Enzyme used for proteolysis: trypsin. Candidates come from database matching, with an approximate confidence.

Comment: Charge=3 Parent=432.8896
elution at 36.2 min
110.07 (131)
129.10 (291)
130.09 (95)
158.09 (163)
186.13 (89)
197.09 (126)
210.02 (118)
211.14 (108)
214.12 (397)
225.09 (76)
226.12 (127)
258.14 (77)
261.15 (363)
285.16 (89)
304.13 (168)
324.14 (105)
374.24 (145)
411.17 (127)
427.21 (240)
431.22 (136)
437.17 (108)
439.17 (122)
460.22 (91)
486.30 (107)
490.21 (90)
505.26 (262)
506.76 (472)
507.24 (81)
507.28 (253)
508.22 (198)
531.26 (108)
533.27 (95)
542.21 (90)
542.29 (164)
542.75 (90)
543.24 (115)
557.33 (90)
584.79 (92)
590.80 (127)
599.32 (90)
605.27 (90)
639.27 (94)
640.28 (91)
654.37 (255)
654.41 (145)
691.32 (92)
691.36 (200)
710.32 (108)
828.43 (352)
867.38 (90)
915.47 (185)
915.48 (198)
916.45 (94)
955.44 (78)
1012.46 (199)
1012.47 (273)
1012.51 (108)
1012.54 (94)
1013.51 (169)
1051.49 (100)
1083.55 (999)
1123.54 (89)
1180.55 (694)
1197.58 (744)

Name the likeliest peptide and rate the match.
- VNAPSHWMLNK [0.99]

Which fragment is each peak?
110.07 Imm-H, 130.09 y1-NH3, 186.13 a2, 197.09 b2-NH3, 214.12 b2, 261.15 y2, 285.16 b3, 374.24 y3, 427.21 prec-NH3+++, 431.22 internal-WML, 506.76 y8++, 533.27 y9-H2O++, 639.27 internal-PSHWM, 691.36 y5, 828.43 y6, 1012.51 y8, 1083.55 y9, 1180.55 y10-NH3, 1197.58 y10

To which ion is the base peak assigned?
At m/z 1083.55 the ion is y9, which denotes the last 9 residues (APSHWMLNK), charge 1+.

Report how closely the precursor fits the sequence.
Computed m/z 432.8888, giving +1.9 ppm error.